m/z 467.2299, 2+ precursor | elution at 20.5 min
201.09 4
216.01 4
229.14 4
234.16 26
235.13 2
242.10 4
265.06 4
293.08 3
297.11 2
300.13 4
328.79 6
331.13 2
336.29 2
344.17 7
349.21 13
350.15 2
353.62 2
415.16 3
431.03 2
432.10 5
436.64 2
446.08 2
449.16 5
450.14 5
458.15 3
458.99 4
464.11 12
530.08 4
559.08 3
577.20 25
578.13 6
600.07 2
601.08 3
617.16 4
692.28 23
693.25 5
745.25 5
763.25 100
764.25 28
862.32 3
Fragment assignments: y(2)-H2O+ at 216.01, y(2)+ at 234.16, b(3)+ at 242.10, y(3)-H2O+ at 331.13, y(3)+ at 349.21, y(3)+ 13C at 350.15, y(4)-H2O+ at 446.08, prec-H2O++ at 458.15, y(4)+ at 464.11, y(5)+ at 577.20, y(5)+ 13C at 578.13, y(6)+ at 692.28, y(6)+ 13C at 693.25, y(7)-H2O+ at 745.25, y(7)+ at 763.25, y(7)+ 13C at 764.25, y(8)+ at 862.32
Candidate peptides:
  AVADLDDSK, 99%
Monoisotopic mass: 932.4451 Da
Mass error: +0.2 ppm
Bond coverage: 7 of 8
Protein: Toxin YokI (yokI, O31998)
Residues: 36-44

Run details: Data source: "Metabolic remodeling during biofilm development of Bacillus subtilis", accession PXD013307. Sample species: Bacillus subtilis subsp. subtilis NCIB 3610 = ATCC 6051 = DSM 10. Proteolysis was carried out with trypsin. The data were collected using HCD fragmentation. The fragment scans are low resolution (about ±0.5 m/z).